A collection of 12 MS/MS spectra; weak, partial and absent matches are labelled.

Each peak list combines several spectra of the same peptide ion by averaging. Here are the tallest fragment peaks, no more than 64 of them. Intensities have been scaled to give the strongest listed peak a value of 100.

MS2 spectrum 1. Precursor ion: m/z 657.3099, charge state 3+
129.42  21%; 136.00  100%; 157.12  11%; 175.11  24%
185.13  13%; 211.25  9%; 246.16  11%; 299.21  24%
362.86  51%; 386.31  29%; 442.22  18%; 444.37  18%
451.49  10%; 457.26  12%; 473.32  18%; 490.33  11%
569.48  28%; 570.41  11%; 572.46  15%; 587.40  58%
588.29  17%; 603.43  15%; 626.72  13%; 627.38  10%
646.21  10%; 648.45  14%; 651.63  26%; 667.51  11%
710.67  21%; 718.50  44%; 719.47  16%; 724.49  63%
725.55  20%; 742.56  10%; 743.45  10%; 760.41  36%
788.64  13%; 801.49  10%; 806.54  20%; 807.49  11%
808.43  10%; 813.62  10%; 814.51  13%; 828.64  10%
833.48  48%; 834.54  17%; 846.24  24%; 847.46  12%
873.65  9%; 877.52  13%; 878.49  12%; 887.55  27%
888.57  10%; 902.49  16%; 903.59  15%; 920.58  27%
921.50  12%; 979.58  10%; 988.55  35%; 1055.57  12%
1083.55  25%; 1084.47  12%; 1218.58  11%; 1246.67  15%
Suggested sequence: ARDFLDN[Deamidated]SYYHNNLAR 99%
Peak identities:
mz,ion
136.00,immonium Y
175.11,y1
211.25,b2-17
246.16,y2
362.86,y6(2+)
444.37,y7(2+)
473.32,y4 or b4-17
490.33,b4
569.48,y9(2+) or y5-18
587.40,y5
588.29,y5 iso1
603.43,b5
651.63,p-18(3+)
718.50,b6
719.47,b6 iso1
724.49,y6
725.55,y6 iso1
806.54,b13(2+)
814.51,y13(2+)
833.48,b7
834.54,b7 iso1
887.55,y7
888.57,y7 iso1
902.49,b8-18
920.58,b8
921.50,b8 iso1
1083.55,b9
1084.47,b9 iso1
1246.67,b10

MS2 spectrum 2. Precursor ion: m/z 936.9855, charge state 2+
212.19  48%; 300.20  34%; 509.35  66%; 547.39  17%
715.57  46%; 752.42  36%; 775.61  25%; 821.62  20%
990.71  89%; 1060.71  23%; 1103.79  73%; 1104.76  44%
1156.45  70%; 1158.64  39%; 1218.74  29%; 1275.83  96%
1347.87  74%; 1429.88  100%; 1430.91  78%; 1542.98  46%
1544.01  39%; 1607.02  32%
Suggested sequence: EHIM[Oxidation]AGDIFQIVLSQR 90%
Peak identities:
mz,ion
509.35,b4-18
715.57,y6
752.42,b7-18
990.71,y8
1103.79,y9
1104.76,y9 iso1
1158.64,b10
1218.74,y10
1275.83,y11
1607.02,y14

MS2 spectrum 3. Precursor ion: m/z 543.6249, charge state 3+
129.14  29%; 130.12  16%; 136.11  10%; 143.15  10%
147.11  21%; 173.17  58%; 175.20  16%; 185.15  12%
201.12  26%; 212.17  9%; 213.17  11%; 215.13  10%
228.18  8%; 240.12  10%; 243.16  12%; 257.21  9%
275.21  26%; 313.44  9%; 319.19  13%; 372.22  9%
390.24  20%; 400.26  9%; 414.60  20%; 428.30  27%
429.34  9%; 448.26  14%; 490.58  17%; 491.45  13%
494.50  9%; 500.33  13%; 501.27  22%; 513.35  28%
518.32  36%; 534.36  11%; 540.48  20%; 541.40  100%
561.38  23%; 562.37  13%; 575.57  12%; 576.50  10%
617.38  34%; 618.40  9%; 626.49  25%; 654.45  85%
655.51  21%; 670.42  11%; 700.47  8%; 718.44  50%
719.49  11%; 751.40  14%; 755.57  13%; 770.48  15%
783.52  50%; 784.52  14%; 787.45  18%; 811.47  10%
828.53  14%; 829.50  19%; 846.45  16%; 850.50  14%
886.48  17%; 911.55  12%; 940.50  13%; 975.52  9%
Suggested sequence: AREAILEQTVQDGAK 99%
Peak identities:
mz,ion
129.14,y1-18
147.11,y1
228.18,b2
257.21,y3-18
275.21,y3
372.22,y4-18
390.24,y4
400.26,a4
428.30,b4
429.34,b4 iso1
500.33,y5-18
501.27,y5-17
513.35,a5
518.32,y5
541.40,b5
617.38,y6
618.40,y6 iso1
626.49,a6
654.45,b6
655.51,b6 iso1
718.44,y7
719.49,y7 iso1
783.52,b7
784.52,b7 iso1
829.50,y8-17
846.45,y8
911.55,b8
975.52,y9

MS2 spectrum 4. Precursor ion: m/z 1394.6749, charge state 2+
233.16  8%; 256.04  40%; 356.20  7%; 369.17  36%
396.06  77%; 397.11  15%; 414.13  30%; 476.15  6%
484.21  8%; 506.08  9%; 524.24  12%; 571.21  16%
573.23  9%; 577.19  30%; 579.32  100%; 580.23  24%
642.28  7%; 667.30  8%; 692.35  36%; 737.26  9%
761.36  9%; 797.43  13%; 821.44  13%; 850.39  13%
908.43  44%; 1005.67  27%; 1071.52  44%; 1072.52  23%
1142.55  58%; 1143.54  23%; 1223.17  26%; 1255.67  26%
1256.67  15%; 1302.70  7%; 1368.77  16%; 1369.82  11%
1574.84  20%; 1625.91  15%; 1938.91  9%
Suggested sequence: [Acetyl]-AAATGYSDAPTDEQLLAYSELPIHGR 99%
Peak identities:
mz,ion
256.04,b3
369.17,y3
396.06,b5-18
397.11,b5-18 iso1
414.13,b5
577.19,b6
579.32,y5
580.23,y5 iso1
692.35,y6
761.36,b8-18
821.44,y7
850.39,b9
908.43,y8
1005.67,y18(2+)
1071.52,y9
1072.52,y9 iso1
1142.55,y10
1143.54,y10 iso1
1255.67,y11
1256.67,y11 iso1
1302.70,y24(2+)
1368.77,y12
1369.82,y12 iso1
1625.91,y14
1938.91,y17

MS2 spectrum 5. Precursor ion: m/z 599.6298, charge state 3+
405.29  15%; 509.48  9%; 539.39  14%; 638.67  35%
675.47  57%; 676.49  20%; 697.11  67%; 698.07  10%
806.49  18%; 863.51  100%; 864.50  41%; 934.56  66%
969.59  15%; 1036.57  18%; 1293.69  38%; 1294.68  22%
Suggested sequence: AVSFVGSNTAGMHIYSR 90%
Peak identities:
mz,ion
405.29,b4
509.48,y9-18(2+)
675.47,y5
676.49,y5 iso1
697.11,y13(2+)
806.49,y6
863.51,y7 or b9
934.56,y8 or b10
1293.69,y12
1294.68,y12 iso1

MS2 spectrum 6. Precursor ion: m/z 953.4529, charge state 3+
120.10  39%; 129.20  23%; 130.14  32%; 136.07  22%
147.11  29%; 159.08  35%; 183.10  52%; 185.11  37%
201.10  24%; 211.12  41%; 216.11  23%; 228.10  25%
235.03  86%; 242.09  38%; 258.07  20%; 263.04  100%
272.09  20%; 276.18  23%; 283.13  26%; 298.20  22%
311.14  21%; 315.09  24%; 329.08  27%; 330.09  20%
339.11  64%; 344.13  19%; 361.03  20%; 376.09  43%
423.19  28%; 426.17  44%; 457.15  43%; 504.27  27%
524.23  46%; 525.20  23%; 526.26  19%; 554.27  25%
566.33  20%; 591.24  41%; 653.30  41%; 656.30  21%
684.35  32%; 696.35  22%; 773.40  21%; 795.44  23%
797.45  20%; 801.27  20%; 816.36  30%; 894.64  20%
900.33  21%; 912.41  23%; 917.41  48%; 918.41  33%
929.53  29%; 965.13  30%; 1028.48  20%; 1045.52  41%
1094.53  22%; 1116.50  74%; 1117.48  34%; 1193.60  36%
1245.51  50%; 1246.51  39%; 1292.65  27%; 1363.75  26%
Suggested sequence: DFLQSPLQPLMDN[Deamidated]LEAQTYETFEK 75% / DFLQSPLQ[Deamidated]PLMDNLEAQTYETFEK 20%
Peak identities (first sequence):
mz,ion
120.10,immonium F
136.07,immonium Y
147.11,y1
235.03,a2
258.07,y2-18
263.04,b2
276.18,y2
376.09,b3
423.19,y3
504.27,b4
524.23,y4
591.24,b5
653.30,y5
684.35,b12-18(2+)
773.40,a7
801.27,b7
816.36,y6
900.33,y7-17
912.41,b8-17
917.41,y7
918.41,y7 iso1
929.53,b8
1028.48,y8-17
1045.52,y8
1094.53,b19-18(2+)
1116.50,y9
1117.48,y9 iso1
1245.51,y10
1246.51,y10 iso1

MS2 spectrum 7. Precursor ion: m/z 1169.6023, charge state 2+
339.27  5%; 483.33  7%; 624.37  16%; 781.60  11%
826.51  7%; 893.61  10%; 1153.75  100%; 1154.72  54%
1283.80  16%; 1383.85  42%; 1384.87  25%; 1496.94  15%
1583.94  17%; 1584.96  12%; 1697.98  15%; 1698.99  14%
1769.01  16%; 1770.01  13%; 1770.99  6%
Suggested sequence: C[Carbamidomethyl]AQPIANSLTEPYIAGHNILR 90%
Peak identities:
mz,ion
624.37,b6-17
893.61,y8
1153.75,y10
1154.72,y10 iso1
1383.85,y12
1384.87,y12 iso1
1496.94,y13
1583.94,y14
1584.96,y14 iso1
1697.98,y15
1698.99,y15 iso1
1769.01,y16
1770.01,y16 iso1

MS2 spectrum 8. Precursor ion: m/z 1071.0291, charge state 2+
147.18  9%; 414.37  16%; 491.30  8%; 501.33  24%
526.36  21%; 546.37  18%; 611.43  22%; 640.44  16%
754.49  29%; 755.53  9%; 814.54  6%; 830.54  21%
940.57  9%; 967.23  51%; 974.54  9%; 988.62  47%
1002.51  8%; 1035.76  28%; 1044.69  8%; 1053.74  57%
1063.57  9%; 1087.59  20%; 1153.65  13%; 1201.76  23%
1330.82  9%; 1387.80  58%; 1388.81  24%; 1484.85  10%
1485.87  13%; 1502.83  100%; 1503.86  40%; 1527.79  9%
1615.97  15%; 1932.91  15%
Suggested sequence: AHGPYIN[Deamidated]GENVSATDLSLGPK 99%
Peak identities:
mz,ion
147.18,y1
414.37,y4
501.33,y5
526.36,b5
611.43,a6
754.49,b7
755.53,b7 iso1
830.54,y8
940.57,b9
967.23,y19(2+)
988.62,y10
1035.76,y20(2+)
1087.59,y11
1153.65,b11
1201.76,y12
1330.82,y13
1387.80,y14
1388.81,y14 iso1
1484.85,y15-18
1485.87,y15-17
1502.83,y15
1503.86,y15 iso1
1527.79,b15
1615.97,y16
1932.91,y19

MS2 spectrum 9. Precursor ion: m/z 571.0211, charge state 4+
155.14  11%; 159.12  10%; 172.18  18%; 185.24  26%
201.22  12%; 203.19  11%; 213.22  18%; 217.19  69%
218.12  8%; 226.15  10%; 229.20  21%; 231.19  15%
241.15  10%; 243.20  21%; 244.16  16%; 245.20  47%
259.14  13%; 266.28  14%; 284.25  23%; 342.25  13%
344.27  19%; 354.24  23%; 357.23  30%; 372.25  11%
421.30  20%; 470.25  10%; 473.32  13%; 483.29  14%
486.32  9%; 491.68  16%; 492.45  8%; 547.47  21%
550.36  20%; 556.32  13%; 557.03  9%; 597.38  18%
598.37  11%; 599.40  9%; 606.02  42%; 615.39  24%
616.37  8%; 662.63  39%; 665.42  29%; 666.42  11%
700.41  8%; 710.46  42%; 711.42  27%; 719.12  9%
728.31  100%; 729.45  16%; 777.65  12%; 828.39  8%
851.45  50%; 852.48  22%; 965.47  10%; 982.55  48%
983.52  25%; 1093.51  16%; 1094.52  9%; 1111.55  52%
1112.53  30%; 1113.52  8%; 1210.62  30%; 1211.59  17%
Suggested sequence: EELENLVMLVEMWDEHHK 99%
Peak identities:
mz,ion
159.12,immonium W
231.19,a2
241.15,b2-18
259.14,b2
266.28,y2-18
284.25,y2
344.27,a3
354.24,b3-18
372.25,b3
421.30,y3
473.32,a4
483.29,b4-18
550.36,y4
556.32,y8(2+) or y13(3+)
606.02,y9(2+)
615.39,b5
616.37,b5 iso1
662.63,y10(2+)
665.42,y5
666.42,y5 iso1
700.41,a6
710.46,b6-18
728.31,y11(2+) or b6
777.65,y12(2+)
851.45,y6
852.48,y6 iso1
965.47,y7-17
982.55,y7
983.52,y7 iso1
1093.51,y8-18
1111.55,y8
1112.53,y8 iso1
1210.62,y9
1211.59,y9 iso1

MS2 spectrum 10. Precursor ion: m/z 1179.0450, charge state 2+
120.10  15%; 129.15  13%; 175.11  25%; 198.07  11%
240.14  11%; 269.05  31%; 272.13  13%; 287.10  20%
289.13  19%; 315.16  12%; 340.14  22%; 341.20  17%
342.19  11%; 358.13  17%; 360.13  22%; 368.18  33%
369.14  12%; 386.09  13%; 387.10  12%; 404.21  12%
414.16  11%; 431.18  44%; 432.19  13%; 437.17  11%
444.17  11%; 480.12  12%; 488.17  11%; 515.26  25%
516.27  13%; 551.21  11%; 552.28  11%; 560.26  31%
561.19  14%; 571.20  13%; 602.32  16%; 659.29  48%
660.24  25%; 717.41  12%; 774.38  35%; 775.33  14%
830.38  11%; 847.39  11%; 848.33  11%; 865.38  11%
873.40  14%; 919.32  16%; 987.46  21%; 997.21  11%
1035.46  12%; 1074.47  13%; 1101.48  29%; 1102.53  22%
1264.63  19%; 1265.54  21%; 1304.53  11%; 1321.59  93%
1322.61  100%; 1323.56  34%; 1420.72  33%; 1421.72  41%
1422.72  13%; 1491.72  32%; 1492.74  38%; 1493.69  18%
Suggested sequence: AGGTVFSNMAVGYN[Deamidated]NVDVEAANR 85% / AGGTVFSNMAVGYNN[Deamidated]VDVEAANR 10%
Peak identities (first sequence):
mz,ion
120.10,immonium F
129.15,b2
175.11,y1
269.05,b4-18
272.13,y2-17
287.10,b4
289.13,y2
358.13,a5
360.13,y3
368.18,b5-18
386.09,b5
414.16,y4-17
431.18,y4
432.19,y4 iso1
515.26,b6-18
560.26,y5
561.19,y5 iso1
602.32,b7-18
659.29,y6
660.24,y6 iso1
717.41,b8-17
774.38,y7
775.33,y7 iso1
847.39,b9-18
865.38,b9
873.40,y8
919.32,b10-17
987.46,y9
1035.46,b11
1074.47,b12-18
1102.53,y10
1265.54,y11
1304.53,y12-18
1322.61,y12
1323.56,y12 iso1
1421.72,y13
1422.72,y13 iso1
1492.74,y14
1493.69,y14 iso1

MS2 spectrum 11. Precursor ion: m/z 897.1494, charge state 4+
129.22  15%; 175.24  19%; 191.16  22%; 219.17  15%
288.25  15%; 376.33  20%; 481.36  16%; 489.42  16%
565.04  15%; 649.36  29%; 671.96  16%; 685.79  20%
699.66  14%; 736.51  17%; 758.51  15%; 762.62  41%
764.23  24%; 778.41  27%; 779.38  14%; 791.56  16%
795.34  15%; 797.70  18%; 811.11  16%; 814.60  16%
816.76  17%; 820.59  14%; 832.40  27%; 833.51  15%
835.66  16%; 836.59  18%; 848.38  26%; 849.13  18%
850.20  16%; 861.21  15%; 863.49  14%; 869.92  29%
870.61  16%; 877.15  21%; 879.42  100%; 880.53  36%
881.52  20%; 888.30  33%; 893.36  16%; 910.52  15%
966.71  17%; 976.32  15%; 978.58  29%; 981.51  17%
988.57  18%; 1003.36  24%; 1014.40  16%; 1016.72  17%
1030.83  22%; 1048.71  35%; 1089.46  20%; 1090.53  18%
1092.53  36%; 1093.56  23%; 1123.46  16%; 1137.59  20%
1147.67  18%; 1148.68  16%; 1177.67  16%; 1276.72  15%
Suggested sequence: AFFDVHDQEGSHPGGVHLEM[Oxidation]TGQN[Deamidated]VTEC[Carbamidomethyl]IGGSR 55% / AFFDVHDQEGSHPGGVHLEM[Oxidation]TGQ[Deamidated]NVTEC[Carbamidomethyl]IGGSR 30% / AFFDVHDQ[Deamidated]EGSHPGGVHLEM[Oxidation]TGQNVTEC[Carbamidomethyl]IGGSR 10%
Peak identities (first sequence):
mz,ion
175.24,y1
191.16,a2
219.17,b2
376.33,y4
481.36,b4
489.42,y5
649.36,y6
685.79,b12(2+)
762.62,b14(2+)
778.41,y7
779.38,y7 iso1
791.56,b15(2+)
832.40,b7
833.51,b7 iso1
879.42,y8
880.53,y8 iso1
978.58,y9
1089.46,b9
1093.56,y10

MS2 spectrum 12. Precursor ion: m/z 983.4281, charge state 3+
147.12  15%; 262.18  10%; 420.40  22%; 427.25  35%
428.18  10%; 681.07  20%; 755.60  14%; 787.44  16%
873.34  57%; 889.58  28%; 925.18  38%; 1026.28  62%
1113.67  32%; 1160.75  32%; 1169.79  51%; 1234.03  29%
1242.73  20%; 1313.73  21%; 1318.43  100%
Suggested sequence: EALPAEEGTSDMSTSEAESHNNIGAASDK 90%
Peak identities:
mz,ion
147.12,y1
262.18,y2
420.40,y4
873.34,y26-18(3+)
889.58,y9
925.18,y18(2+)
1026.28,y20(2+)
1113.67,y11
1160.75,y23-18(2+)
1169.79,y23(2+)
1234.03,y24(2+)
1242.73,y12
1313.73,y13
1318.43,y26(2+)

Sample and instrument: The sample was prepared from Zea mays. Fragmentation mode: HCD. MS2 resolution: low (0.5 m/z tolerance).